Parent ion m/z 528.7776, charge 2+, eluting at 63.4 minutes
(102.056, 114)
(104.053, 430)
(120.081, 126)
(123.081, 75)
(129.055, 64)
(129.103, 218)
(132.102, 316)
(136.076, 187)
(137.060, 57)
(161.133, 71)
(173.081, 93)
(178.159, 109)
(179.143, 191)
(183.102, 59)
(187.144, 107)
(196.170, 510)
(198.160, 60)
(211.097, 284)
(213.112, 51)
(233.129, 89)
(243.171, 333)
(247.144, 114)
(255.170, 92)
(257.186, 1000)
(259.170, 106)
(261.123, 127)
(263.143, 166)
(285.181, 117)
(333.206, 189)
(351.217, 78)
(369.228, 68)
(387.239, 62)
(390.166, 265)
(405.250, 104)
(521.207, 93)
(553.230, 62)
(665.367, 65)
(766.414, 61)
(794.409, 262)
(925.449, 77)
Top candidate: KIYPYEML (high, 98%)
Mods: none | Molecular formula: C51H77N9O13S | Monoisotopic mass: 1055.5362 Da | Explained intensity: 34% | Bonds covered: 4 of 7 | Taxon: Mus musculus | Order not shown by the fragments: K1-Y3, P4-Y5
Ion assignments: y1 132.102 | y2 263.143 | b3 405.250 | b5 665.367 | b6 794.409 | b7 925.449 | b3-H2O 387.239 | a6 766.414 | internal PYE 390.166 | internal PYEM 521.207 | internal YPYE 553.230 | immonium E 102.056 | immonium M 104.053 | immonium Y 136.076

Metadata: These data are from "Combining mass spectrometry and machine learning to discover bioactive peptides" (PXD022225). Sample source (organism): Mus musculus. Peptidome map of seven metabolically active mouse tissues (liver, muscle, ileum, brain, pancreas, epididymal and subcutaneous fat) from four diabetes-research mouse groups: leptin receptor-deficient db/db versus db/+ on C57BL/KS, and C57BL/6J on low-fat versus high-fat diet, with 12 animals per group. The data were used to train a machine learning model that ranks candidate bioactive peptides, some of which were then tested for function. Conditions of this sample: material: brain; strain: C57BL/KS; genotype: Lepr db/+; health: lean control; time: age 15 weeks. Note that the peptides were measured with no protease digestion. Method used for fragmentation: HCD.